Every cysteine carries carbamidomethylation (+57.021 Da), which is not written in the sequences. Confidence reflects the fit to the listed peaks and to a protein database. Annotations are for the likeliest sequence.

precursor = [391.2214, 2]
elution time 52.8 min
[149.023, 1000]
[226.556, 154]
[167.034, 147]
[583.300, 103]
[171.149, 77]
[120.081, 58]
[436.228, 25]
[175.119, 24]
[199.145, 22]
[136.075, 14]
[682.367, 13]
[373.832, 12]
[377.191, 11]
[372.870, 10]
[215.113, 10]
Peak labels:
175.12  y1 +R
436.23  y4 +GFG
583.30  y5 +F
682.37  y6 +V
199.15  b2 +VV
215.11  y2-NH3
171.15  a2
120.08  Imm-F
Ranked matches:
- VVFGFGR [0.99]
PTMs: none | Mass error: -0.0 ppm | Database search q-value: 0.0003

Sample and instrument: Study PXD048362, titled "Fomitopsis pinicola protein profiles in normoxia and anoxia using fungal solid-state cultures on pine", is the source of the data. The sample originates from Fomitopsis pinicola. Digestion of the proteins employed trypsin. These spectra were measured on Orbitrap Exploris 480.